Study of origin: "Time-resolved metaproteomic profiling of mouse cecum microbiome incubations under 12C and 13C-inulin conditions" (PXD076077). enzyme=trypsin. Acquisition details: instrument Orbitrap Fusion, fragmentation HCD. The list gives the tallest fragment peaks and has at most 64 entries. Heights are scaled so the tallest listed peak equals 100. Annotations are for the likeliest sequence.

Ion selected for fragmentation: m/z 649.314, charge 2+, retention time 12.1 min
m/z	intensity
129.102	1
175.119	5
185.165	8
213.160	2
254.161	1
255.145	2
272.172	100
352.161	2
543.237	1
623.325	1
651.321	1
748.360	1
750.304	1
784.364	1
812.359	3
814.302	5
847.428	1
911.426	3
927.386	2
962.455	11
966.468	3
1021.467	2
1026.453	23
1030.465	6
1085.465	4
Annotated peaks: 175.119 is y1, 272.172 is y2, 623.325 is y5, 1085.465 is y9, 543.237 is y9 2+, 213.160 is b2, 812.359 is b7, 911.426 is b8, 1026.453 is b9, 254.161 is y2-H2O, 255.145 is y2-NH3, 1021.467 is y9-CH4SO, 748.360 is b7-CH4SO, 847.428 is b8-CH4SO, 962.455 is b9-CH4SO, 185.165 is a2, 784.364 is a7, 352.161 is int(HVD)
Possible sequences:
1. VIGEM[Oxidation]EHVDPR - near certain, 99%
PTMs: oxidation on M5
Calculated monoisotopic mass: 1296.6132 Da
Intensity explained: 90%
Backbone bonds with an ion: 6 of 10